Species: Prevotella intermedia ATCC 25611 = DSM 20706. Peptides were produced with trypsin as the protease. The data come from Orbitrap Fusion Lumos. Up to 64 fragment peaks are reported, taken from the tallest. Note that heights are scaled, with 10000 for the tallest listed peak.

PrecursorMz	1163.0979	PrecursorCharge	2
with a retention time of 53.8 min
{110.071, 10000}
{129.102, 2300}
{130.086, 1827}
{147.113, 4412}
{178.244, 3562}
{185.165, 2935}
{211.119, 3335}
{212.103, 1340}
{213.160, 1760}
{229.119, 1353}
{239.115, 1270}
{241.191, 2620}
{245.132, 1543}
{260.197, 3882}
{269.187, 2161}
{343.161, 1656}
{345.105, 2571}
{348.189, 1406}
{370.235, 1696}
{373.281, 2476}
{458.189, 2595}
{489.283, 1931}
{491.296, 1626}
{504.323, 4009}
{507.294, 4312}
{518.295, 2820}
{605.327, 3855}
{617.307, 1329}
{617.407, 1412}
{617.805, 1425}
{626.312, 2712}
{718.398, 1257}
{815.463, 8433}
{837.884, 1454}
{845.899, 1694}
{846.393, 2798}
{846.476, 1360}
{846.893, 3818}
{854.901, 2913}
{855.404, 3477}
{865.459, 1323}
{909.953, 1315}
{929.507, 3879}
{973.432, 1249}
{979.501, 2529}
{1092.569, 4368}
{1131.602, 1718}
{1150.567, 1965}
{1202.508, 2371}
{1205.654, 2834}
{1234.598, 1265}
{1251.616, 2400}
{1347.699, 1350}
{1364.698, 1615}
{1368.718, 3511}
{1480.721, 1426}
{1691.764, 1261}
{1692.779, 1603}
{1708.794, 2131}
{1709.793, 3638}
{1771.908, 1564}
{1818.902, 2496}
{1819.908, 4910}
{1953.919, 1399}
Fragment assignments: no assignments
Best candidate: not identified
Precursor neutral mass: 2324.181 Da